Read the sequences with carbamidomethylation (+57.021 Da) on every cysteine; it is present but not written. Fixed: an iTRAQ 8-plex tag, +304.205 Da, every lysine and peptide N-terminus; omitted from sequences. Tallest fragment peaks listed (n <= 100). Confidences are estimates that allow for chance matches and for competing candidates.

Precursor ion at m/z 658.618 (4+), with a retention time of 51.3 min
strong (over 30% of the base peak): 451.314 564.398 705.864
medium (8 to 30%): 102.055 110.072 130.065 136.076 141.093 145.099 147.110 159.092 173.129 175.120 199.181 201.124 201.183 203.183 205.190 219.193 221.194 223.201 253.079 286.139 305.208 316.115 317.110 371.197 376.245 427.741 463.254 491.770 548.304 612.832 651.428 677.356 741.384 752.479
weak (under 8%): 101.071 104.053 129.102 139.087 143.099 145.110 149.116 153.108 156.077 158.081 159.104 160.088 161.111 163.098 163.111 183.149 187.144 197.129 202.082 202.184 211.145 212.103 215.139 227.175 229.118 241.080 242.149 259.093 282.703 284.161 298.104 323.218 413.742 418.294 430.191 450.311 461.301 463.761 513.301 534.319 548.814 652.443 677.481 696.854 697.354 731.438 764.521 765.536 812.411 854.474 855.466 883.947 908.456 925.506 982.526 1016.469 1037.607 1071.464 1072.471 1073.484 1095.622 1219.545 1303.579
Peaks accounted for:
451.314: y1 +K
564.398: y2 +L
282.703: y2^2+
651.428: y3 +S
752.479: y4 +T
1037.607: y7 +GDL
376.245: b1 +A
513.301: b2 +H
741.384: b4 +NN
371.197: b4^2+
854.474: b5 +I
427.741: b5^2+
925.506: b6 +A
463.254: b6^2+
982.526: b7 +G
491.770: b7^2+
1095.622: b8 +I
548.304: b8^2+
612.832: b9^2+ +E
677.356: b10^2+ +E
705.864: b11^2+ +G
883.947: b15^2+
696.854: b11-H2O^2+
697.354: b11-NH3^2+
187.144: int(LT-CO)
197.129: int(LT-H2O)
215.139: int(LT)
229.118: int(DL)
242.149: int(IAG)
286.139: int(LGD)
102.055: immonium E
110.072: immonium H
305.208: cleaved tag
Proposed peptide: AHNNIAGIEEGALGDLTSLK [0.99]
Formula: C100[13C]14H191N31[15N]2O37
Explained intensity: 51%
Source protein: Variable lymphocyte receptor C (C7M84_002343, A0A423TR60)
Species: Penaeus vannamei
Neutral mass: 2630.443 Da
Stretches of unproven order: A12-L13, G14-D15

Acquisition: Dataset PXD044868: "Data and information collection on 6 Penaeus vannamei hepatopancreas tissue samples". In terms of species, the sample is from Penaeus vannamei. The sample: material: hepatopancreas; treatment: white spot syndrome virus infection; time: 12 h post infection. Proteolysis: trypsin. Measured on Q Exactive HF.